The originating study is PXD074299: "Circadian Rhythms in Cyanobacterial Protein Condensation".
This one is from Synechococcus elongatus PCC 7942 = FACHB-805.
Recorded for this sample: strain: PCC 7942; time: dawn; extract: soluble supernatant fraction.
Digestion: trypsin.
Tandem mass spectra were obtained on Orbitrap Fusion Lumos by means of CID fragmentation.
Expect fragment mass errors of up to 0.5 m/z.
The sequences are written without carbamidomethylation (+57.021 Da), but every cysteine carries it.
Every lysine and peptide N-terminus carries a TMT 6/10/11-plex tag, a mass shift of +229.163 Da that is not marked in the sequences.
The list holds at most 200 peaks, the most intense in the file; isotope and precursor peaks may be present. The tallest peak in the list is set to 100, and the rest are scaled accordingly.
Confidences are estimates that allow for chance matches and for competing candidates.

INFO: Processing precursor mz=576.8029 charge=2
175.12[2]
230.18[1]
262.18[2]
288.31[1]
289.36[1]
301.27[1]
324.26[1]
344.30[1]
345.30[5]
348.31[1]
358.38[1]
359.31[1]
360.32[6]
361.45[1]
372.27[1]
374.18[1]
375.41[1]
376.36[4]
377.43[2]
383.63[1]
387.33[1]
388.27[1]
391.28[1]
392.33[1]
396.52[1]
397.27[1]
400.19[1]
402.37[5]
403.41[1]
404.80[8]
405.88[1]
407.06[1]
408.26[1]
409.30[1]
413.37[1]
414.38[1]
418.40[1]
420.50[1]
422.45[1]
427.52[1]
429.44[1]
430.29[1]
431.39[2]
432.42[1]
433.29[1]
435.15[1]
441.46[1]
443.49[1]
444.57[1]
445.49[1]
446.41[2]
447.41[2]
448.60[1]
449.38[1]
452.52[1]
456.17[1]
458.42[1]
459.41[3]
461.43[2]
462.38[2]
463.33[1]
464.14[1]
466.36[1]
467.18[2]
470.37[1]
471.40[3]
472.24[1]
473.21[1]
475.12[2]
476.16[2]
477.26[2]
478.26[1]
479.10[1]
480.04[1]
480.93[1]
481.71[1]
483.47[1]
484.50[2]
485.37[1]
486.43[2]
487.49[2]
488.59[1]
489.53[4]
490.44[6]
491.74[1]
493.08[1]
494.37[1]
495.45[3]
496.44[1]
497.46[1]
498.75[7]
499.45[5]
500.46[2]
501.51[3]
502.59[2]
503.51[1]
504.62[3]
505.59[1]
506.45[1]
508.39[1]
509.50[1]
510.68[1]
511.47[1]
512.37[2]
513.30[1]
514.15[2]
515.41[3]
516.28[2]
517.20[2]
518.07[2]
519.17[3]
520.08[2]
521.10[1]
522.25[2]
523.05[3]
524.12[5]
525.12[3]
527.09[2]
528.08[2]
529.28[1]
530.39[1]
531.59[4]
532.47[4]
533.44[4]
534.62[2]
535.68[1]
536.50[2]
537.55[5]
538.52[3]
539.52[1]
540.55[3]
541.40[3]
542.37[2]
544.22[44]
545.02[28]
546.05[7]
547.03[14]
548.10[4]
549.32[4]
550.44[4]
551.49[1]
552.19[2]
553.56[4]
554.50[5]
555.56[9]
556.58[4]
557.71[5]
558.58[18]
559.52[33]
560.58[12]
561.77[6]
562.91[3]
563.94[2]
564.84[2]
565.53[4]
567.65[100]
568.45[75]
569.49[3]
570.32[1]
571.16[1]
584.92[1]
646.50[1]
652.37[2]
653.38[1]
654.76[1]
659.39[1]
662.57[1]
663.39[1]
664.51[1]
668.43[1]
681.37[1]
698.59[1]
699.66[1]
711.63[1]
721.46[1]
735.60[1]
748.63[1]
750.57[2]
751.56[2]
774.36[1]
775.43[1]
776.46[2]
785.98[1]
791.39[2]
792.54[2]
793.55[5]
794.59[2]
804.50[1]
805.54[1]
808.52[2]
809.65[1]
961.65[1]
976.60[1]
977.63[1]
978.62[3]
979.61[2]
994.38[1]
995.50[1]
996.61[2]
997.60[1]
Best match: DRYEANR
Chance of being right: 95%
Chemical formula: C45[13C]4H78N15[15N]O16
Precursor error: +2.3 ppm
Share of listed intensity explained: 21%
Bonds covered: 4 of 6
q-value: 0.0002
Protein's organism: Synechococcus elongatus
Peak annotations: 345.30 is b1; 360.32 is y3; 361.45 is y3+i; 404.80 is y6^2; 471.40 is y4-H2O; 472.24 is y4-H2O+i; 501.51 is b2; 567.65 is p-H2O^2; 776.46 is b4-NH3; 793.55 is b4; 794.59 is b4+i; 808.52 is y6; 809.65 is y6+i; 978.62 is b6; 979.61 is b6+i